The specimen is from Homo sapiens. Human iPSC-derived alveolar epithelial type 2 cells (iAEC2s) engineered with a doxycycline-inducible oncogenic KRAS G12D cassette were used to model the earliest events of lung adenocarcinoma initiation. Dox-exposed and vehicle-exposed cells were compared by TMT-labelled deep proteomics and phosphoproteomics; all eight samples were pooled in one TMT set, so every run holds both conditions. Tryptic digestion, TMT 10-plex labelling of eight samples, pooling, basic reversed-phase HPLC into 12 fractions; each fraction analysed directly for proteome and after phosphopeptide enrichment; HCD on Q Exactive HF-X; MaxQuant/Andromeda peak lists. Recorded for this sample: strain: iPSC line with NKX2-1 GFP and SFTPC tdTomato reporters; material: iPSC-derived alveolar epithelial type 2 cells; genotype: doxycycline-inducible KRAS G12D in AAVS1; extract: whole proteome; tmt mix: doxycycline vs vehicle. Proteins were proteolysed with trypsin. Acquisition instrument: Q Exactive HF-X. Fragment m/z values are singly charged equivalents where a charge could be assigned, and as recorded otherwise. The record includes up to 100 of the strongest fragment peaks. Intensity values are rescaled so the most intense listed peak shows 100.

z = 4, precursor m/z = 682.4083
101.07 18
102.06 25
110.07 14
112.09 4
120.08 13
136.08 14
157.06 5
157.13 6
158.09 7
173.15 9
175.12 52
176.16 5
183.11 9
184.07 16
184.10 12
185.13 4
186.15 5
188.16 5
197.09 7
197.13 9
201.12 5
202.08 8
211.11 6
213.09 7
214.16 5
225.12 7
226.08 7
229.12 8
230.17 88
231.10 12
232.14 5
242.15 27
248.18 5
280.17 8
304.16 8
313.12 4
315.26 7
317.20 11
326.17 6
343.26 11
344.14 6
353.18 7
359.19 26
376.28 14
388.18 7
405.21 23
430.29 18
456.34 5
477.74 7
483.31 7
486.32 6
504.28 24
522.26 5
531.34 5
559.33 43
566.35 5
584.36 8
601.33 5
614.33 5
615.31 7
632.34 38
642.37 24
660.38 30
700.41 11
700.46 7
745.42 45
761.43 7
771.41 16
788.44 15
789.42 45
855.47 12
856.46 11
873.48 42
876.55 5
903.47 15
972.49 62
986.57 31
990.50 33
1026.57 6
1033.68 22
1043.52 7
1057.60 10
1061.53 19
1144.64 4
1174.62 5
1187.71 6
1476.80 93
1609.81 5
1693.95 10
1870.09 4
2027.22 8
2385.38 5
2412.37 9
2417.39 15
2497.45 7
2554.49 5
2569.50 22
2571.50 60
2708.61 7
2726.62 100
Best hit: [+229.1629]-LLEDSALSK[+229.1629]YDATK[+229.1629]QK[+229.1629] (90%)
Mods: a TMT 6/10/11-plex tag on the N-terminus, a TMT 6/10/11-plex tag on K9, a TMT 6/10/11-plex tag on K14 and a TMT 6/10/11-plex tag on K16 | Precursor error: +0.1 ppm | Intensity explained: 21% | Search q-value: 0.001 | From protein: SWI/SNF-related matrix-associated actin-dependent regulator of chromatin subfamily D member 1 (SMARCD1, Q96GM5) | Residues: 215-230
Peak labels: 101.07 -> Imm-Q, 102.06 -> Imm-E, 136.08 -> Imm-Y, 230.17 -> whole tag, 315.26 -> a1, 343.26 -> b1, 376.28 -> y1, 456.34 -> b2, 700.41 -> b4, 1033.68 -> y5, 1693.95 -> b11, 2027.22 -> y12, 2726.62 -> precursor